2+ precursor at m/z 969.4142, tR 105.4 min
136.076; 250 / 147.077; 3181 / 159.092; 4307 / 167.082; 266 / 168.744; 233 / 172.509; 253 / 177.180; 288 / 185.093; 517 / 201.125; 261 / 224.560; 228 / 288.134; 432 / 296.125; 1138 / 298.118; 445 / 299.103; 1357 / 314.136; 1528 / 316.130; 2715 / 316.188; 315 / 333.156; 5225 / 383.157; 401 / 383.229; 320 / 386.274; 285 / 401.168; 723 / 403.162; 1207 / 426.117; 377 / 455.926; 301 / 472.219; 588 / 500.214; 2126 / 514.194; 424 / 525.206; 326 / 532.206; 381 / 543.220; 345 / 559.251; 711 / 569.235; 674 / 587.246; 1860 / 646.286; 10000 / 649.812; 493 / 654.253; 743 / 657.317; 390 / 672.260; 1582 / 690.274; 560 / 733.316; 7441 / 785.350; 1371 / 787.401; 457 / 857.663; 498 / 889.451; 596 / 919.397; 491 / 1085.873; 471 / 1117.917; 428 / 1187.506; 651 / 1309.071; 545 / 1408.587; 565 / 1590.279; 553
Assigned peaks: 147.077 y1 +Q | 333.156 y2 +W | 646.286 y5 +PSE | 733.316 y6 +S | 919.397 y7 +W | 532.206 b4 | 690.274 b6 +SA | 316.130 y2-NH3 | 514.194 b4-H2O | 672.260 b6-H2O | 785.350 b7-H2O | 1187.506 b10-H2O | 167.082 internal SP-H2O | 185.093 internal SP | 288.134 internal TW | 296.125 internal PSE-H2O | 314.136 internal PSE | 401.168 internal SPSE | 403.162 internal TWD | 472.219 internal TWSP | 500.214 internal PSEW | 159.092 Imm-W
Possible identities: {"ETWDSAIDTWSPSEWQ": 0.90}
Theoretical neutral mass: 1936.8115 Da
Precursor mass error: +1.2 ppm
Matched intensity: 76%
Backbone bonds with an ion: 7 of 15
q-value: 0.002
Protein match: Heterogeneous nuclear ribonucleoprotein K (HNRNPK, P61978)
Location: 343-358
Organism: Homo sapiens
Residues whose order the peaks leave open: E1-D4, S5-A6, I7-T9, P12-E14

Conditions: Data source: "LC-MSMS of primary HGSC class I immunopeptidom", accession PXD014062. In terms of species, the sample is from Homo sapiens. Sample conditions: material: ovarian tumor tissue; clinical group: high-grade serous ovarian carcinoma; extract: MHC class I immunoprecipitated peptides (W6/32). Note that the peptides were measured with no protease digestion. The instrument in this experiment was Q Exactive HF.